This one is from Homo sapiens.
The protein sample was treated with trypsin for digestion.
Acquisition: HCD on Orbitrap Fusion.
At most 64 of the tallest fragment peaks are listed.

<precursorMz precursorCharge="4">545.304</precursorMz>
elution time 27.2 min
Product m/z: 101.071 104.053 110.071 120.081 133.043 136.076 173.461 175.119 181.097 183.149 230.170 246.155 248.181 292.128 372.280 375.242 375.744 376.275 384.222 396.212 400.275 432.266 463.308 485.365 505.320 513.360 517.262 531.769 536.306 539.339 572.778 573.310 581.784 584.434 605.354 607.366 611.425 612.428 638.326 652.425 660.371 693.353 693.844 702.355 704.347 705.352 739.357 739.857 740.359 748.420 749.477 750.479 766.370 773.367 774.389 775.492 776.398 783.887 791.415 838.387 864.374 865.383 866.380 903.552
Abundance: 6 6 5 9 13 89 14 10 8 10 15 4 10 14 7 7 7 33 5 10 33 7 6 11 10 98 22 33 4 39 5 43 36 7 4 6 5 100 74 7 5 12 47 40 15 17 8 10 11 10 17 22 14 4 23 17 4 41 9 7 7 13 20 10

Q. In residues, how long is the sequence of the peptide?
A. 16 amino acid residues.

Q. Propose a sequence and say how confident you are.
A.
- (+229.16)-GLIVYQLENQPSEFRR (0.99)

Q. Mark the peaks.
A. b4 (612.428), b3 (513.360), Imm-Y (136.076), y10++ (638.326), y11-NH3++ (693.844), y12++ (783.887), y11++ (702.355), y9++ (581.784), b2 (400.275), y6-NH3 (774.389), y8++ (517.262), b5 (775.492), tag ion (230.170), YQ internal (292.128), y11-H2O++ (693.353), a3 (485.365), y1 (175.119), y6++ (396.212), b6 (903.552), y6 (791.415), Imm-F (120.081), a4 (584.434), a2 (372.280), Imm-Q (101.071), y9-H2O++ (572.778)